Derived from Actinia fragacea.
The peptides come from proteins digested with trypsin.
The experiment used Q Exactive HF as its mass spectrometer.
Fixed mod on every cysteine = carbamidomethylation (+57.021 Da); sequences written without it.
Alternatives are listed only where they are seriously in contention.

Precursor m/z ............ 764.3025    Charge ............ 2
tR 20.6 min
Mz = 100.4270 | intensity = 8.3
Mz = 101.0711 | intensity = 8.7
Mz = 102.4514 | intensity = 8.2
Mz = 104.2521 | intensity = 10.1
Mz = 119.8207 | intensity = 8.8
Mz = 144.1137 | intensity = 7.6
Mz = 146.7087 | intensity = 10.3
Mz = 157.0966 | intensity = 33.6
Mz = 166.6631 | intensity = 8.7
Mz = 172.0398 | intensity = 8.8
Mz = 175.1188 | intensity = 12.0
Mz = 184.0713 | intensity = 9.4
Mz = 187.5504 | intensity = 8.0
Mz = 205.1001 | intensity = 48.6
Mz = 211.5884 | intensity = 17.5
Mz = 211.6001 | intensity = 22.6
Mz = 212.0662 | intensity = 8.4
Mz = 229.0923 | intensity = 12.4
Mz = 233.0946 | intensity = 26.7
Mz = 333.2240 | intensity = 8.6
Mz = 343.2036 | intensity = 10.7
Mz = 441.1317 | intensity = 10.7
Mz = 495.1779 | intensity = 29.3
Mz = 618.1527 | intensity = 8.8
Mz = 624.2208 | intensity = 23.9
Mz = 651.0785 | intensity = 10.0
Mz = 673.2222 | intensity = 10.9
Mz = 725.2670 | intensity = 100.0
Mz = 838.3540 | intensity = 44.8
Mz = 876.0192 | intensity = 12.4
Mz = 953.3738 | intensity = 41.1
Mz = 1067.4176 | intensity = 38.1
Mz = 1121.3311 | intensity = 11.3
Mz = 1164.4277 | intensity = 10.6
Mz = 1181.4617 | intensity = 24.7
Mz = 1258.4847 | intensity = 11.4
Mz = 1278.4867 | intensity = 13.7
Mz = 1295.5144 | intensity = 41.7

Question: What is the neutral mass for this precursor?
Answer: The m/z less the proton mass (1.00728), all multiplied by 2, is 1526.590 Da.

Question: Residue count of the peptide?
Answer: The peptide has 12 residues.

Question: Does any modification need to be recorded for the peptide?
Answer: None.

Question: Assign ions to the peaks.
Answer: 175.1188 = y1+ +R; 495.1779 = y3+ +CC; 624.2208 = y4+ +E; 725.2670 = y5+ +T; 838.3540 = y6+ +I; 953.3738 = y7+ +D; 1067.4176 = y8+ +N; 1181.4617 = y9+ +N; 1295.5144 = y10+ +N; 233.0946 = b2+ +TM; 1164.4277 = y9-NH3+; 1278.4867 = y10-NH3+; 673.2222 = b6-NH3+; 205.1001 = a2+; 229.0923 = NN internal

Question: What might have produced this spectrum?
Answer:
#1 TMNNNDITECCR, very high, 99%

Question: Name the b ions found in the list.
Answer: b2.